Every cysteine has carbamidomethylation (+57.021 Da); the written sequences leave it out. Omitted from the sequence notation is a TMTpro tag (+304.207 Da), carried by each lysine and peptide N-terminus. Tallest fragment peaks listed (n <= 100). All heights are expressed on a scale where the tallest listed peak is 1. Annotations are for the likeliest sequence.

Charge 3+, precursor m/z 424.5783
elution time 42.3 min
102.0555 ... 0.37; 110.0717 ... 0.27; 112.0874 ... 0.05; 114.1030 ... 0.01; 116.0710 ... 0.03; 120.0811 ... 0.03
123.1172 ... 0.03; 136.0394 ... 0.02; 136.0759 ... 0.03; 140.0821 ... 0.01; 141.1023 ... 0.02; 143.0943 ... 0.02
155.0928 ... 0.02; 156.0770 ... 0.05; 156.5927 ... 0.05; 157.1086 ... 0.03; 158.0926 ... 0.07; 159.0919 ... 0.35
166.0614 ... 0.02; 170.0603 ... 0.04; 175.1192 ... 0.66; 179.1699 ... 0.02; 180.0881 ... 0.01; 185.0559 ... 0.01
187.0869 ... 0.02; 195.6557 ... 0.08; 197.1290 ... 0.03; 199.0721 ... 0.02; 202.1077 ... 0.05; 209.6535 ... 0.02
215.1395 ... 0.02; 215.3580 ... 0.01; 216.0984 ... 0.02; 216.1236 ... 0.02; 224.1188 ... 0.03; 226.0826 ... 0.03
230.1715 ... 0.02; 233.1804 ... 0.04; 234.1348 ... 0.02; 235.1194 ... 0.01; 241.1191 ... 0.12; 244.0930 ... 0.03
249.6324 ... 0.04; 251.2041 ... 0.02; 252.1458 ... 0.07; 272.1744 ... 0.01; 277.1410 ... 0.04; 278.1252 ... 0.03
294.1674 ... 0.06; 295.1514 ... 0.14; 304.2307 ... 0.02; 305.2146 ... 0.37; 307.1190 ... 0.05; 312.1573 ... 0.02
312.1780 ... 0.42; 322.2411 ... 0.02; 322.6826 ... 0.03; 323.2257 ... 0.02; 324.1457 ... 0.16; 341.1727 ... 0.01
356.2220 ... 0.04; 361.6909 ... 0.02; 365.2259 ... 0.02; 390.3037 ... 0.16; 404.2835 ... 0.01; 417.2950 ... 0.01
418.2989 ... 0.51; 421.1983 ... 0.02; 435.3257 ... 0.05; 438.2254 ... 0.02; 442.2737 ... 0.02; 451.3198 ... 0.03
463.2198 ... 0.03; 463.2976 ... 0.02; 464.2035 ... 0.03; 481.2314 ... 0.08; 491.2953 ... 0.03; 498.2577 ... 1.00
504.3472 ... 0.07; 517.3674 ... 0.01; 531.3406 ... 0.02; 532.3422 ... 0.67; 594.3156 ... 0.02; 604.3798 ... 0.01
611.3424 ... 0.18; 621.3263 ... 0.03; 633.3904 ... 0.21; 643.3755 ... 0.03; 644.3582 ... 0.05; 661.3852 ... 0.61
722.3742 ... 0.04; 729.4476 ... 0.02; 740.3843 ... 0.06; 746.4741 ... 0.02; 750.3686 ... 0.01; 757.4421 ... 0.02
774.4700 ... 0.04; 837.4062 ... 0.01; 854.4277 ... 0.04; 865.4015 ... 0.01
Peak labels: 175.1192 y1 +R; 312.1780 y2 +H; 156.5927 y2(2+); 498.2577 y3 +W; 249.6324 y3(2+); 611.3424 y4 +I; 740.3843 y5 +E; 854.4277 y6 +N; 418.2989 b1 +L; 532.3422 b2 +N; 661.3852 b3 +E; 774.4700 b4 +I; 157.1086 y1-H2O; 158.0926 y1-NH3; 294.1674 y2-H2O; 295.1514 y2-NH3; 481.2314 y3-NH3; 241.1191 y3-NH3(2+); 594.3156 y4-NH3; 722.3742 y5-H2O; 361.6909 y5-H2O(2+); 837.4062 y6-NH3; 643.3755 b3-H2O; 644.3582 b3-NH3; 757.4421 b4-NH3; 390.3037 a1; 504.3472 a2; 633.3904 a3; 746.4741 a4; 216.0984 int NE-CO; 226.0826 int NE-H2O; 244.0930 int NE; 324.1457 int WH; 102.0555 imm. E; 110.0717 imm. H; 112.0874 imm. R-NH3; 159.0919 imm. W; 305.2146 whole tag
Possible peptides:
1. LNEIWHR | high
Chemical formula: C52[13C]7H91N15[15N]2O14
Theoretical neutral mass: 1270.7107 Da
Backbone bonds with an ion: 6 of 6
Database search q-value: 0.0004
From protein: Chromodomain-helicase-DNA-binding protein 3 (CHD3, Q12873)
Protein positions: 1736-1742
Protein's organism: Homo sapiens
Observed mass: 1270.713 Da
Stretches of unproven order: none

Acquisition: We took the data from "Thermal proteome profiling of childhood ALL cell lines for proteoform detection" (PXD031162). Origin (species): Homo sapiens. Recorded for this sample: material: cells; health: childhood B cell precursor acute lymphoblastic leukemia; extract: soluble protein after heat treatment; fraction: 55. The proteins underwent trypsin digestion. Fragmentation was carried out by HCD, with Q Exactive HF as the instrument.